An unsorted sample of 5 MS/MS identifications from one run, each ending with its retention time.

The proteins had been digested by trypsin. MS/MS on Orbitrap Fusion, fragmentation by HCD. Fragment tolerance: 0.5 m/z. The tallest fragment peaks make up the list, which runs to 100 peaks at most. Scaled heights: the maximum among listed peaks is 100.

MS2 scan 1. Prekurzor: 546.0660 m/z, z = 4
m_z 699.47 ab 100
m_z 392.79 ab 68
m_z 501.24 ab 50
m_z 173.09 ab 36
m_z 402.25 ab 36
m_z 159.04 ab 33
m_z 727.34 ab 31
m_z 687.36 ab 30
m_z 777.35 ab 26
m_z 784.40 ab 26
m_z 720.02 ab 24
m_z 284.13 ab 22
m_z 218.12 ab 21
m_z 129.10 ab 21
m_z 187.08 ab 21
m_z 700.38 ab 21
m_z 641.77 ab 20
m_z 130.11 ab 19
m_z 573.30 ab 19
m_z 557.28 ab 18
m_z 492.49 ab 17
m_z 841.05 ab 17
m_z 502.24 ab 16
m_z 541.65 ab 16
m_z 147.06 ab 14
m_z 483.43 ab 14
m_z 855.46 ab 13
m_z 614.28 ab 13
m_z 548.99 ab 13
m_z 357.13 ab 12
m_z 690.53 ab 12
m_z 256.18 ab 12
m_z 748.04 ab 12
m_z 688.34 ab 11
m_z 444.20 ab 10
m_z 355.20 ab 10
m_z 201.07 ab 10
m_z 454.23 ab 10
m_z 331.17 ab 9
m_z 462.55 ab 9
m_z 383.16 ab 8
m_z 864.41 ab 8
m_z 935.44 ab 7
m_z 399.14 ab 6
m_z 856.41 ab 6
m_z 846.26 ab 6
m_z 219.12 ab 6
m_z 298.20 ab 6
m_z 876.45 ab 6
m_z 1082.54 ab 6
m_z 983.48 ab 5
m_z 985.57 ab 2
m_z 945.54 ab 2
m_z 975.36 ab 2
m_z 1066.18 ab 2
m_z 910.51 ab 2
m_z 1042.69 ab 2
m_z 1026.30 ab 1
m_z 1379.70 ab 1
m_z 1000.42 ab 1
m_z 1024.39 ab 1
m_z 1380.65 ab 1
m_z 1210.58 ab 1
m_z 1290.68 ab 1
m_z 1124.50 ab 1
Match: TRVSLGLKQLGEDPWVAIAK
Match confidence: 99%
Peak assignments: {"y1 +K": 147.06, "y2 +A": 218.12, "y3 +I": 331.17, "y4 +A": 402.25, "y5 +V": 501.24, "y6 +W": 687.36, "y7 +P": 784.40, "y7++": 392.79, "b3 +TRV": 357.13, "b4 +S": 444.20, "b5 +L": 557.28, "b6 +G": 614.28, "b7 +L": 727.34, "b8 +K": 855.46, "b9 +Q": 983.48, "b9++": 492.49, "b10++ +L": 548.99, "b12++ +GE": 641.77, "b13++ +D": 699.47, "b14++ +P": 748.04, "b15++ +W": 841.05, "y2-NH3": 201.07, "b13-H2O++": 690.53, "prec-H2O++++": 541.65, "imm W": 159.04, "y5 M+1": 502.24, "y6 M+1": 688.34, "b8 M+1": 856.41}
Retention time: 61.5 min

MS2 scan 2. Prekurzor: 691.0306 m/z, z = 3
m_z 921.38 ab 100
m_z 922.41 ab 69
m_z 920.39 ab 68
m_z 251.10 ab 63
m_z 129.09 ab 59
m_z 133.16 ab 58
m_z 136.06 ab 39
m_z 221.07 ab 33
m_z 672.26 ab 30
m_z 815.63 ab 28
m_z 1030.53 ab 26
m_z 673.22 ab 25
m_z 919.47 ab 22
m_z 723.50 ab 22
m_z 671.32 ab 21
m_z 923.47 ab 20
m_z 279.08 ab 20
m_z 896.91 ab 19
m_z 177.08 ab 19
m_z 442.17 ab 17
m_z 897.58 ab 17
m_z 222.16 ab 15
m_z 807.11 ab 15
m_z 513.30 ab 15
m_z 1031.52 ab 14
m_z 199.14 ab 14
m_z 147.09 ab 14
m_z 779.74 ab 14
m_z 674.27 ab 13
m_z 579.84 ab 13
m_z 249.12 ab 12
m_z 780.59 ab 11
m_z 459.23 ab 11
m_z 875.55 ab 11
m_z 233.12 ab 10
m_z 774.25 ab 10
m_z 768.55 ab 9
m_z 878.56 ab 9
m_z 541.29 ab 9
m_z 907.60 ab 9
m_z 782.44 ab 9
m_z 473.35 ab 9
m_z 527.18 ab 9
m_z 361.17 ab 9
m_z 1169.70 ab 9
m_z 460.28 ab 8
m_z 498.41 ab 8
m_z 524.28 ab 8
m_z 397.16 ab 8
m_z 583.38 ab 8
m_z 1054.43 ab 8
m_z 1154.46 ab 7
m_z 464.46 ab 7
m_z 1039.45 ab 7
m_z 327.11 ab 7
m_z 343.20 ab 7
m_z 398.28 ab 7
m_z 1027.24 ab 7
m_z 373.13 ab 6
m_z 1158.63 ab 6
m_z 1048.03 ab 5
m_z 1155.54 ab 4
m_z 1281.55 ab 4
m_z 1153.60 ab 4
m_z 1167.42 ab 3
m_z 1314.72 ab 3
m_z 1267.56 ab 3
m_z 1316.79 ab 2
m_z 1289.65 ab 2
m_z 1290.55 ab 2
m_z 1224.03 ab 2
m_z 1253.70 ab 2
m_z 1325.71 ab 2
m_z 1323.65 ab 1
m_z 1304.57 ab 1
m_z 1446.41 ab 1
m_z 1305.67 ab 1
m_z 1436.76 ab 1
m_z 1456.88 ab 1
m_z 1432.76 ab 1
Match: DYYAIMGVKPTDDLKTIK
Match confidence: 99%
Peak assignments: {"y1 +K": 147.09, "y3 +TI": 361.17, "y9": 1030.53, "y10 +K": 1158.63, "y10++": 579.84, "y12 +GV": 1314.72, "y13++ +M": 723.50, "y15++ +AI": 815.63, "y16++ +Y": 896.91, "b2 +DY": 279.08, "b3 +Y": 442.17, "b4 +A": 513.30, "y1-H2O": 129.09, "y3-H2O": 343.20, "a2": 251.10, "imm Y": 136.06, "y9 M+1": 1031.52}
Retention time: 56.3 min

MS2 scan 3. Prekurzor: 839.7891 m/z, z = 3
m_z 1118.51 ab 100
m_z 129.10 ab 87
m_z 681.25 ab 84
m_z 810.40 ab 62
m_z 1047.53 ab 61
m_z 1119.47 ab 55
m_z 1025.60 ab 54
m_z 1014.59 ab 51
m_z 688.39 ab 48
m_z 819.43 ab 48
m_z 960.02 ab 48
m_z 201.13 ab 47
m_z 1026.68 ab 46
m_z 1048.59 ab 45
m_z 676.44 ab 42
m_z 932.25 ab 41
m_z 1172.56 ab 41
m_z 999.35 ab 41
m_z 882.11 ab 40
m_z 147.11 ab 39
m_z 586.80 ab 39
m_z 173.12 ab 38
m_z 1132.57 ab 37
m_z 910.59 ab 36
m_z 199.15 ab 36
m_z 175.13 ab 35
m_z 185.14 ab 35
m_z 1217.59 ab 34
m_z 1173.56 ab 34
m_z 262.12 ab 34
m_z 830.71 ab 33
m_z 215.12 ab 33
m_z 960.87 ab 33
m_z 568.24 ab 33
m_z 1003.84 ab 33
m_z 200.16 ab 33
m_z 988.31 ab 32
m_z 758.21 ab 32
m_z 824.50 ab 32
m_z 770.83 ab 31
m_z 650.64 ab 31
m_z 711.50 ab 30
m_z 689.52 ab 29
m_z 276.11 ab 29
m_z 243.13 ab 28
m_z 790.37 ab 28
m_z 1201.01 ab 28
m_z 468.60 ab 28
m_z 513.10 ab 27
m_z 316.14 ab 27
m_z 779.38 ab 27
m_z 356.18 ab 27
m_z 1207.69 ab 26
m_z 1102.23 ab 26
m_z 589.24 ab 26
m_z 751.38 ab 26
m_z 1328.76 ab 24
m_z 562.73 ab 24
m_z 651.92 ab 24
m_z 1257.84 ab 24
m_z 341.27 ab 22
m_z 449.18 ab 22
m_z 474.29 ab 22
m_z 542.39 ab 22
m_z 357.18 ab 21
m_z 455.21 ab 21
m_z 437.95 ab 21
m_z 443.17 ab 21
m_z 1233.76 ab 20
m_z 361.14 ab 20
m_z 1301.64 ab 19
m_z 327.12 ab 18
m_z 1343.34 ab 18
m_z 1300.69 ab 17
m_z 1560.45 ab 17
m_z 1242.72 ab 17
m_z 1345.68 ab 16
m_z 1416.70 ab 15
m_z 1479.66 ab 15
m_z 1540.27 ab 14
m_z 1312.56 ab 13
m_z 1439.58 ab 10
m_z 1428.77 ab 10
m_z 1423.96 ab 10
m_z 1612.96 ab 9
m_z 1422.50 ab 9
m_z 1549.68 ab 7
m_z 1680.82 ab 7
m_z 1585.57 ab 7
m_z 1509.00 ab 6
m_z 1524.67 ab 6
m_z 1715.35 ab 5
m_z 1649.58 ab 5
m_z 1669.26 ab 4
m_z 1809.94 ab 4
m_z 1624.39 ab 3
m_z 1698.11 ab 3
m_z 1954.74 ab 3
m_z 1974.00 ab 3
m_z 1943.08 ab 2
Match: RGAAVIIESQFQVADLMVDLVSR
Match confidence: 99%
Peak assignments: {"y1 +R": 175.13, "y2 +S": 262.12, "y3 +V": 361.14, "y4 +L": 474.29, "y5 +D": 589.24, "y6 +V": 688.39, "y7 +M": 819.43, "y8 +L": 932.25, "y9 +D": 1047.53, "y10 +A": 1118.51, "y11 +V": 1217.59, "y12 +Q": 1345.68, "b4": 356.18, "b5 +V": 455.21, "b6 +I": 568.24, "b7 +I": 681.25, "b7++": 341.27, "b8 +E": 810.40, "b9++ +S": 449.18, "b10 +Q": 1025.60, "b10++": 513.10, "b11++ +F": 586.80, "b12 +Q": 1300.69, "b12++": 650.64, "b15 +VAD": 1585.57, "b16-H2O": 1680.82, "a1": 129.10, "b11 or b22++": 1172.56, "y9 M+1": 1048.59, "y10 M+1": 1119.47}
Retention time: 107.6 min

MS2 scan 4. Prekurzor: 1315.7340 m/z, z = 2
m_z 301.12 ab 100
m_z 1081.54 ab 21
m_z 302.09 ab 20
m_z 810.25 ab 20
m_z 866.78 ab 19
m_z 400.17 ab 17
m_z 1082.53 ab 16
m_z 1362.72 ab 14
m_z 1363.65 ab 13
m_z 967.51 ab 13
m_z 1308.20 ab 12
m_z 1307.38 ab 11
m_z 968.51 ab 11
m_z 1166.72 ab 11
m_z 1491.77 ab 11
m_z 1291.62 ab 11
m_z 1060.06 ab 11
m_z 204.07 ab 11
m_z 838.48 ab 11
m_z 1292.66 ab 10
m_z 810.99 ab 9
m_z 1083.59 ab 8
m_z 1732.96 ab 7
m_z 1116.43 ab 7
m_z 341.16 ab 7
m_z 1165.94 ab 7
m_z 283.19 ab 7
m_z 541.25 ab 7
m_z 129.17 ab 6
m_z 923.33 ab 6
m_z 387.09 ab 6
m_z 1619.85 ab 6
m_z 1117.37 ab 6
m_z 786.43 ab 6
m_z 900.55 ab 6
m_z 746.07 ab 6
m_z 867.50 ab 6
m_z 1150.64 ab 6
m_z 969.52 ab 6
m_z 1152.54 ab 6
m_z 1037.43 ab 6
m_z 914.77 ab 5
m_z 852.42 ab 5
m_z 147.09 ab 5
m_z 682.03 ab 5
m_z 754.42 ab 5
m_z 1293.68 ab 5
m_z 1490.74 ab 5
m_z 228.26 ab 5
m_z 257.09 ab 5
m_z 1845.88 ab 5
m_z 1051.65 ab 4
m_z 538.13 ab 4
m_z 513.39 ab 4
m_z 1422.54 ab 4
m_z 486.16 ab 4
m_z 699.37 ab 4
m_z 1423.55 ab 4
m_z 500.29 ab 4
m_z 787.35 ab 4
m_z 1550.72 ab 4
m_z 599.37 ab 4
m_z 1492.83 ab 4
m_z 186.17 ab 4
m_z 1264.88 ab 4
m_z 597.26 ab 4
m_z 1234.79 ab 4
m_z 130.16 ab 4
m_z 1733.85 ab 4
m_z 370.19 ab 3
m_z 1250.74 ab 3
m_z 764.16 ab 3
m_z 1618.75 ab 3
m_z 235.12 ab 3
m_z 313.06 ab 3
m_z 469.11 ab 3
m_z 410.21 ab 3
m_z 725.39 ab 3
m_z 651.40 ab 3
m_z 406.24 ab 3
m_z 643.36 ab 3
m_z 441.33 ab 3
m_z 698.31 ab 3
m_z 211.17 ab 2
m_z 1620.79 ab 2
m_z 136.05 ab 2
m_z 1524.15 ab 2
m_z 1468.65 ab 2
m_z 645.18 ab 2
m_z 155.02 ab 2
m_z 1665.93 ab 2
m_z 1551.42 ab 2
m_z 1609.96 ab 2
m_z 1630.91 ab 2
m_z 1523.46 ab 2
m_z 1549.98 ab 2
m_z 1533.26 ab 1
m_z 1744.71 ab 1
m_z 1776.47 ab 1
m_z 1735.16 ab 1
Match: RAIQQQIENPLAQQILSGELVPGK
Match confidence: 99%
Peak assignments: {"y1 +K": 147.09, "y2 +G": 204.07, "y3 +P": 301.12, "y4 +V": 400.17, "y5 +L": 513.39, "y7 +GE": 699.37, "y8 +S": 786.43, "b3 +RAI": 341.16, "b4 +Q": 469.11, "b5 +Q": 597.26, "b6 +Q": 725.39, "b7 +I": 838.48, "b8 +E": 967.51, "b9 +N": 1081.54, "b11 +PL": 1291.62, "b12 +A": 1362.72, "b13 +Q": 1490.74, "b14 +Q": 1618.75, "b19++": 1060.06, "y2-H2O": 186.17, "y3-H2O": 283.19, "y12-H2O": 1250.74, "b2-NH3": 211.17, "a4": 441.33, "a10": 1150.64, "y8 M+1": 787.35, "b9 M+1": 1082.53, "b11 M+1": 1292.66, "b12 M+1": 1363.65}
Retention time: 77.1 min

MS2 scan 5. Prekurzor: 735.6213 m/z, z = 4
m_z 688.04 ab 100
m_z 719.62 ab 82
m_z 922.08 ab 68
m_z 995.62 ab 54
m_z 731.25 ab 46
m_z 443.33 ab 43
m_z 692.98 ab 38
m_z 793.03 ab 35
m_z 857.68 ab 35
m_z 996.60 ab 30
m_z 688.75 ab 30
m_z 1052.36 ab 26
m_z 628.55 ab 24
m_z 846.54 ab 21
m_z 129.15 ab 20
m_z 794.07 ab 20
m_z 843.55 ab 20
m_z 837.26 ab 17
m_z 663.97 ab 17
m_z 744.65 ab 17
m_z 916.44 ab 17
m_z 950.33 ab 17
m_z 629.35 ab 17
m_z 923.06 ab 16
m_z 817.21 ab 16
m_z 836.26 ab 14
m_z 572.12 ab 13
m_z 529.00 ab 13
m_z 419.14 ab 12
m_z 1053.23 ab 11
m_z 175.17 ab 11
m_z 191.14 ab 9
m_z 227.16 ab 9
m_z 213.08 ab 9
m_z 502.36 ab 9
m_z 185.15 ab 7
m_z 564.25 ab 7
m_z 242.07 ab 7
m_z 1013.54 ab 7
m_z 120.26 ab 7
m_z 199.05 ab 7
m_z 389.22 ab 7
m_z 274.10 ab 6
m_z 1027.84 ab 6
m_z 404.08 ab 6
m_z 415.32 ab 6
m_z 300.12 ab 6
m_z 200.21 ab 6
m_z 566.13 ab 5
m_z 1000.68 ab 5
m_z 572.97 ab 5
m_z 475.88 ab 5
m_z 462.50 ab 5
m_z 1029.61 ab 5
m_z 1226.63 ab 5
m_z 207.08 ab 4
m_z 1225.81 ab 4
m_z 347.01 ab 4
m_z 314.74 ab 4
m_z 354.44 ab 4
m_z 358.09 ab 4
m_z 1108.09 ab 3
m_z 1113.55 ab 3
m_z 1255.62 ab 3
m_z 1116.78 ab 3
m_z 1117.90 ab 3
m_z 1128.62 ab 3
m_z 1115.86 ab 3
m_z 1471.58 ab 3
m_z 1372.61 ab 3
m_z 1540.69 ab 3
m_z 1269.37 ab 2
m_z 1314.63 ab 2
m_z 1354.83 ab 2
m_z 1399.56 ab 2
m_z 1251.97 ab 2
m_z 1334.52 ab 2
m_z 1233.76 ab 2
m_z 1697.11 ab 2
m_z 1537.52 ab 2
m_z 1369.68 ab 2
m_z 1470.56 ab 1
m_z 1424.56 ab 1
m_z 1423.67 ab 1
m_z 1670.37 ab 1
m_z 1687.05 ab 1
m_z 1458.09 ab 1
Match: (+42.01)-MTESFAQLFEESLKEIETRPGSIVR
Match confidence: 90%
Peak assignments: {"y1 +R": 175.17, "y2 +V": 274.10, "y6++": 314.74, "y8++ +TR": 443.33, "y10++ +IE": 564.25, "y12++ +KE": 692.98, "y12+++": 462.50, "y14++ +SL": 793.03, "y14+++": 529.00, "y15++ +E": 857.68, "y15+++": 572.12, "y16++ +E": 922.08, "y17++ +F": 995.62, "y17+++": 663.97, "y18++ +L": 1052.36, "y19+++ +Q": 744.65, "b3 +(+42.01)-MTE": 404.08, "b7": 837.26, "b7++": 419.14, "b8 +L": 950.33, "b10 +FE": 1226.63, "b17++": 1027.84, "y6 or y11++": 628.55, "prec-H2O++++": 731.25}
Retention time: 109.3 min